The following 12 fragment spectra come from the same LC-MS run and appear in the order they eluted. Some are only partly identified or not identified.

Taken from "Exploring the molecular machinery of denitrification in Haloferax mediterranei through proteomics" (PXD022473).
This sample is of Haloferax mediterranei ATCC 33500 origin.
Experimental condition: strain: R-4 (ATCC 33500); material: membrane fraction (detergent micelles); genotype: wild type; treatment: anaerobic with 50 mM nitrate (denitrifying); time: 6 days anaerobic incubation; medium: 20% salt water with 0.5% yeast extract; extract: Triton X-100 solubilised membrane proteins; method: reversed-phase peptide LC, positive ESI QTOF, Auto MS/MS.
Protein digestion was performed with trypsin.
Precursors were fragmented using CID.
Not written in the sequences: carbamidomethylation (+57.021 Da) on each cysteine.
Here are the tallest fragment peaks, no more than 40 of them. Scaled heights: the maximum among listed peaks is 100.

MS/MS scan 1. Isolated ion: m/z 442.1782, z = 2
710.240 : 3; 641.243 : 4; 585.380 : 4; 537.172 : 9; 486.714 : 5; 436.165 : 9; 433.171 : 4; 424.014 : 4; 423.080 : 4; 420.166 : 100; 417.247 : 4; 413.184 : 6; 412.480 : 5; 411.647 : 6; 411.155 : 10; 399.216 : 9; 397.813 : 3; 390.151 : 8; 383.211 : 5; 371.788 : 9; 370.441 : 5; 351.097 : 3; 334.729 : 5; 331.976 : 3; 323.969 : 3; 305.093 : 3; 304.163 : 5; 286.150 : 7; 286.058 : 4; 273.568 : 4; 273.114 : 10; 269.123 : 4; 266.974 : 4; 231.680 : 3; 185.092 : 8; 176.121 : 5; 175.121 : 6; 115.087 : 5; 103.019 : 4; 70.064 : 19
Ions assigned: none made
Peptide matches: not identified

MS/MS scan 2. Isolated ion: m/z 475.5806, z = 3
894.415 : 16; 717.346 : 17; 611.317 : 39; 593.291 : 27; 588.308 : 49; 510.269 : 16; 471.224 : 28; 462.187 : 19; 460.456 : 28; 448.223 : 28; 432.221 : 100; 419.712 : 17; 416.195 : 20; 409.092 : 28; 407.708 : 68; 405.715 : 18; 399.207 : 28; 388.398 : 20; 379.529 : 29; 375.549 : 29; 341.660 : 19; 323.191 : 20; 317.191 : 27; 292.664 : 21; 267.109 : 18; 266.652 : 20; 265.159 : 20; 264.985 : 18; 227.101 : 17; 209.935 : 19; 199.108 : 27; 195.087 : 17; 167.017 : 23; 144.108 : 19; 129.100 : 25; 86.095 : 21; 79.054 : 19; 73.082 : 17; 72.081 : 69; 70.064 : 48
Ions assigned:
317.19,y3 +AAR
432.22,y4 +D
588.31,y6 +GV
717.35,y7 +E
407.71,y8²⁺ +P
510.27,b5
611.32,b6 +T
894.42,b9 +PEG
199.11,int. TP
227.10,int. PE
70.06,imm P
72.08,imm V
86.10,imm L/I
Peptide matches:
  IAHTSTPEGVDAAR	90%
Calculated mass: 1423.7056 Da
Specificity: one end was not made by the enzyme
Order taken from the database: I1-S5, A12-R14

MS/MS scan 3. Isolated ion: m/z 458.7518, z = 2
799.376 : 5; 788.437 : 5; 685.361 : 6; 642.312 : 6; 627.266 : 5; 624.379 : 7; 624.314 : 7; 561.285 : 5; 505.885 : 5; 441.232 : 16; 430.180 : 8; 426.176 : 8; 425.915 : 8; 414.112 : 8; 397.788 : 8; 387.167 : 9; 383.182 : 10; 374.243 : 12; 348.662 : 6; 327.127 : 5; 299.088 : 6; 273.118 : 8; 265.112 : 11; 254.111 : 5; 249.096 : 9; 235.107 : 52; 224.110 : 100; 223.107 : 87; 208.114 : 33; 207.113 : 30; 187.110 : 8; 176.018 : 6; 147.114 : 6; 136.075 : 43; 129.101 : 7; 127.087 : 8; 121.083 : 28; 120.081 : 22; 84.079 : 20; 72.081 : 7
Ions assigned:
147.11,y1 +K
374.24,y3 +VQ
624.38,y5 +HL
430.18,b3 +YEH
642.31,b5 +LV
624.31,b5-H2O
72.08,imm V
136.08,imm Y
Peptide matches:
  YEHLVQK	55%
  anything else	45%

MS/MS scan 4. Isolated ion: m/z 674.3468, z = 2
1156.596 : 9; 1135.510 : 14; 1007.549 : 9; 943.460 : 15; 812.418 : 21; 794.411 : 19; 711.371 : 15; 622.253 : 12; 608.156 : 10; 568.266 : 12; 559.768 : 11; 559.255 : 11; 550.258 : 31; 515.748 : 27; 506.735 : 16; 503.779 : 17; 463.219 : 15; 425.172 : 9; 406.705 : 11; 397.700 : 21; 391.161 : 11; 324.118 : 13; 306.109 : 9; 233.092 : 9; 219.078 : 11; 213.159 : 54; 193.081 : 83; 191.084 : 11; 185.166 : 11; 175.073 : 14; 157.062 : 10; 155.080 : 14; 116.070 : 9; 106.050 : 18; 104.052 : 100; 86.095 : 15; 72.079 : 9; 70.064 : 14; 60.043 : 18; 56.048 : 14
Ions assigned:
106.05,y1 +S
193.08,y2 +S
324.12,y3 +M
425.17,y4 +T
1135.51,y12
213.16,b2 +LV
175.07,y2-H2O
306.11,y3-H2O
185.17,a2
155.08,int. PG
191.08,int. MS-CO
219.08,int. MS
391.16,int. ATMS
60.04,imm S
70.06,imm P
72.08,imm V
86.10,imm L/I
104.05,imm M
Peptide matches:
  LVPPGSTTVATMSS	85%
  anything else	15%
Calculated mass: 1346.6752 Da
Specificity: one end was not made by the enzyme
Order taken from the database: L1-V2, P3-A10

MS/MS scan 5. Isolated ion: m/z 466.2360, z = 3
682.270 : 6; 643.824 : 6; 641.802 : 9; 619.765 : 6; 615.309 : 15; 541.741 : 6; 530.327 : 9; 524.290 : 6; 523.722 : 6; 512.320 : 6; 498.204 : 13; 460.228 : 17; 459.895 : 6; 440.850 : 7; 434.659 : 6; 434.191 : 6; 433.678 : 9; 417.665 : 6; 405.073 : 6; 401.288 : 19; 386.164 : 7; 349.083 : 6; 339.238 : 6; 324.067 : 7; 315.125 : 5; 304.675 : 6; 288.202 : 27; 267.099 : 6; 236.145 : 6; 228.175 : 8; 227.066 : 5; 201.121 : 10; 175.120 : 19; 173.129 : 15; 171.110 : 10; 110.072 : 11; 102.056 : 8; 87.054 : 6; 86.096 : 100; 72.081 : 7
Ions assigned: none made
Peptide matches: not identified

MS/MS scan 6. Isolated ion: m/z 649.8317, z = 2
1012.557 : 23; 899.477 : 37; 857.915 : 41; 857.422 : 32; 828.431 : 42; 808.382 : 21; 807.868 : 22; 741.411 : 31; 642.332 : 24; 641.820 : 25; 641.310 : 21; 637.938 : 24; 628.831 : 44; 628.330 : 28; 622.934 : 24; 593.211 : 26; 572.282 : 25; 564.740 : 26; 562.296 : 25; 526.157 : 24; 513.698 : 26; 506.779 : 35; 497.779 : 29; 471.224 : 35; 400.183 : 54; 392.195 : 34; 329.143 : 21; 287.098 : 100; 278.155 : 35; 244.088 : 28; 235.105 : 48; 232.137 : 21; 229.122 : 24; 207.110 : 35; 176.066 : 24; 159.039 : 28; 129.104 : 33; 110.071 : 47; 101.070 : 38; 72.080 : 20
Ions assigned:
278.16,y2 +MK
392.20,y3 +N
642.33,y5 +HI
741.41,y6 +V
828.43,y7 +S
899.48,y8 +A
1012.56,y9 +L
506.78,y9²⁺
159.04,b1 +[Carbamyl]-D
287.10,b2 +Q
400.18,b3 +L
471.22,b4 +A
497.78,y9-H2O²⁺
562.30,y10-NH3²⁺
641.31,prec-NH3²⁺
72.08,imm V
101.07,imm Q
110.07,imm H
Peptide matches:
  [Carbamyl]-DQLASVHINMK	90%
Calculated mass: 1297.6449 Da
Order taken from the database: H7-I8, M10-K11

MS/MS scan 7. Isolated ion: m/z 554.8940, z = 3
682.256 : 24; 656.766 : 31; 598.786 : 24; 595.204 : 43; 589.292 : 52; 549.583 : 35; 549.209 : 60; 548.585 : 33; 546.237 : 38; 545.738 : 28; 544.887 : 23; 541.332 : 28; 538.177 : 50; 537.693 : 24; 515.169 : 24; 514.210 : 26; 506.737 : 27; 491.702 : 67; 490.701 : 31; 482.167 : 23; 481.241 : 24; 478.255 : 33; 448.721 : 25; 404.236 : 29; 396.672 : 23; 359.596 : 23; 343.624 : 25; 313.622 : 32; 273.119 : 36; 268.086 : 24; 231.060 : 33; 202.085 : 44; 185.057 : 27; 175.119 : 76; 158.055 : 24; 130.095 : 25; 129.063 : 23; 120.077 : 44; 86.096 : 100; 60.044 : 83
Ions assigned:
175.12,y1 +R
589.29,y5
202.09,b2 +SN
273.12,y2-NH3
185.06,b2-NH3
60.04,a1
549.21,prec-NH3³⁺
86.10,imm L/I
Peptide matches:
  SNESFDAAVDDAIDR + a potassium ion in place of a proton (+37.956 Da) (site open)	35%
  anything else	65%

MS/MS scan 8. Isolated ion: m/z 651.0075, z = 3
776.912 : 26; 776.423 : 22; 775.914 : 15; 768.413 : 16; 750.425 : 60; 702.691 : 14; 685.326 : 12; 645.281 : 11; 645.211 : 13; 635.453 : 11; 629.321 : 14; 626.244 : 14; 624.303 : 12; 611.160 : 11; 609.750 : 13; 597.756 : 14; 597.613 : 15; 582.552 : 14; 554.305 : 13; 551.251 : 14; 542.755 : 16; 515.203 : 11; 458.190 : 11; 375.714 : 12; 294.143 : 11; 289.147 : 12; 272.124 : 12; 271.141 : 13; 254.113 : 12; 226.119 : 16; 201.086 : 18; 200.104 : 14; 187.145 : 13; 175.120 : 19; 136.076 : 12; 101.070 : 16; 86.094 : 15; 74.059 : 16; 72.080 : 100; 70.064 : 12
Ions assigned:
175.12,y1 +R
750.43,y6
375.71,y6²⁺
776.42,y14²⁺
201.09,b2 +EA
272.12,b3 +A
254.11,b3-H2O
551.25,b6-NH3
200.10,int. AQ
226.12,int. QP
271.14,int. AAQ
70.06,imm P
72.08,imm V
74.06,imm T
86.09,imm L/I
101.07,imm Q
136.08,imm Y
Peptide matches:
  EAAQPAGNYVTVPLN[Deamidated]IHR	55%
  anything else	45%

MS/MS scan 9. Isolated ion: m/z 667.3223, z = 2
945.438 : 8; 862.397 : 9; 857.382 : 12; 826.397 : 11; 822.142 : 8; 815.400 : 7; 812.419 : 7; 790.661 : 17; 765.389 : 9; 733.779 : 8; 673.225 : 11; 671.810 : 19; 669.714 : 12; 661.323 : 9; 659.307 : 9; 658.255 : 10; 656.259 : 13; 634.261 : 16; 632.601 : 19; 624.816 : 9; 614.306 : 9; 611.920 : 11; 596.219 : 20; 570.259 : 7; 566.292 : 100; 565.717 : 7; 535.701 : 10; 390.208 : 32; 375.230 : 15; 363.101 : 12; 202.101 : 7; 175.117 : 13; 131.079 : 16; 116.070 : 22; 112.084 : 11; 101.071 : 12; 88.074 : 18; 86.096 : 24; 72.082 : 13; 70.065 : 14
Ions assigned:
175.12,y1 +R
390.21,y3 +SQ
862.40,y7
566.29,y9²⁺ +LR
815.40,b7
570.26,b5-NH3
86.10,imm L/I
101.07,imm Q
Peptide matches:
  SDLRDDLESQR	98%
Calculated mass: 1332.6270 Da
Specificity: one end was not made by the enzyme
Order taken from the database: S1-D2, L3-R4, D5-L7, S9-Q10

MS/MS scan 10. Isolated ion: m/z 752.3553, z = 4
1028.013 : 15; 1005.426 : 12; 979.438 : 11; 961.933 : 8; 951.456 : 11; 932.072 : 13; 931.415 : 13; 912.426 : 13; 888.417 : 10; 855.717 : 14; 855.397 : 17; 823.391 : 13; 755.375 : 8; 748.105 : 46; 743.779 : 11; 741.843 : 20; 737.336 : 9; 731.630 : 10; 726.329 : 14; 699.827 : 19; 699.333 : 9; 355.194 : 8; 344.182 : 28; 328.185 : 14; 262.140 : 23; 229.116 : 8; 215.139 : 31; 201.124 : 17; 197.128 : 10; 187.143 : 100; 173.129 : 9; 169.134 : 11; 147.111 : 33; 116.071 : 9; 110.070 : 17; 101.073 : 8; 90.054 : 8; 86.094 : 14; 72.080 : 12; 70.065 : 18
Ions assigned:
147.11,y1 +K
262.14,y2 +D
726.33,y6
912.43,y8 +SV
1005.43,y18²⁺
737.34,y20³⁺ +TV
855.40,y24³⁺
888.42,y25³⁺ +V
931.42,y26³⁺ +E
215.14,b2 +TI
344.18,b3 +E
197.13,b2-H2O
187.14,a2
748.11,prec-NH3⁴⁺
173.13,int. TV-CO
201.12,int. TV
70.07,imm P
72.08,imm V
86.09,imm L/I
110.07,imm H
Peptide matches:
  TIEVPVGTTVTFDNTSSIGHSVTAYEDK, carrying a calcium ion in place of two protons (+37.947 Da) at an undetermined site	40%
  anything else	60%

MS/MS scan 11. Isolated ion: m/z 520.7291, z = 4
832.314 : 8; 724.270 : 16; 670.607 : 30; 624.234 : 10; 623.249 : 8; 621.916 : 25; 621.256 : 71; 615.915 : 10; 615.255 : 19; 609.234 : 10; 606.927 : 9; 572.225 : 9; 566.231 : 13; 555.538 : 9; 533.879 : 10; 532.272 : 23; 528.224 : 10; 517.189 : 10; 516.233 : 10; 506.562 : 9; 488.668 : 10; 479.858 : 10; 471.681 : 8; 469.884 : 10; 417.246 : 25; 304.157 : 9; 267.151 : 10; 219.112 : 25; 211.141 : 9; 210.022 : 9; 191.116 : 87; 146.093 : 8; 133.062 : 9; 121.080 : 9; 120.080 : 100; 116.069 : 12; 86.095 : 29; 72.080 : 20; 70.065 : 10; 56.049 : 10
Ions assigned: none made
Peptide matches: unidentified

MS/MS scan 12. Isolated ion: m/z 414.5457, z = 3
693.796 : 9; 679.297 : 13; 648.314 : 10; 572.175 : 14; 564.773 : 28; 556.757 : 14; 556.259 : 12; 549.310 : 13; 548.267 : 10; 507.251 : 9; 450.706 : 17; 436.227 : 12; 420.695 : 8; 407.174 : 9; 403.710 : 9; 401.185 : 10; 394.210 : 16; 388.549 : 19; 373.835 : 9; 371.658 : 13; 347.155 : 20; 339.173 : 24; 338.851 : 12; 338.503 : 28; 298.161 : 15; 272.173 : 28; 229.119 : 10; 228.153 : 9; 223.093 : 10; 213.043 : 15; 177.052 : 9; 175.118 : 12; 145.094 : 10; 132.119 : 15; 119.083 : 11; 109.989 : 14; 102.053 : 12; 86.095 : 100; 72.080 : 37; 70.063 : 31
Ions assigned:
175.12,y1 +R
436.23,y3 +NF
549.31,y4 +I
401.19,y6²⁺ +VD[Cation:Ca]
507.25,y8²⁺ +LV
564.77,y9²⁺ +D
229.12,b2 +LD
556.26,y9-NH3²⁺
72.08,imm V
86.10,imm L/I
556.76,y9-NH3²⁺+i
Peptide matches:
  LDLVVDINFR plus a calcium ion in place of two protons (+37.947 Da), site not determined	90%